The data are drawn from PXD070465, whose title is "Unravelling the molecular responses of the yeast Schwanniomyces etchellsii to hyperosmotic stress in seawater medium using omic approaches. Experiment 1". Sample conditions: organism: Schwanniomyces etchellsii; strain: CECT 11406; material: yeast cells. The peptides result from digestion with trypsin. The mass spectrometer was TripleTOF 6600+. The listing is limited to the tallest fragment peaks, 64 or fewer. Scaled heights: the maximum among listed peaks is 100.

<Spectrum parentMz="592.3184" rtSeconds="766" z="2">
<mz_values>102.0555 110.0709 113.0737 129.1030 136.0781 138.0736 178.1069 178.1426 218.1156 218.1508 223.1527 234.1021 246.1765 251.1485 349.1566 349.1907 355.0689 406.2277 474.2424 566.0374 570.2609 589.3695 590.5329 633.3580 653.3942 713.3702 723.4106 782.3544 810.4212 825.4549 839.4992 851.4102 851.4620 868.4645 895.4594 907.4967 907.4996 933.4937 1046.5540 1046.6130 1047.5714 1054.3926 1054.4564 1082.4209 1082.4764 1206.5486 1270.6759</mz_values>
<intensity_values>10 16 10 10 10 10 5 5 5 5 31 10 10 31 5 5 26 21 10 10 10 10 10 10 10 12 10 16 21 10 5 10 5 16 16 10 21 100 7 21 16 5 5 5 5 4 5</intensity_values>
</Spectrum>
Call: HISSIDELAAK, 98%
Modified residues: none
Theoretical neutral mass: 1182.6245 Da
Matched intensity: 39%
Cleavages seen: 5 of 10
Stretches of unproven order: S3-E7, A10-K11
Fragment assignments: 933.4937 [y(9)], 223.1527 [a(2)], 251.1485 [b(2)], 110.0709 [immonium H], 782.3544 [b(7)], 895.4594 [b(8)], 102.0555 [immonium E], 129.1030 [y(1)-H2O], 1046.5540 [y(10)], 218.1508 [y(2)]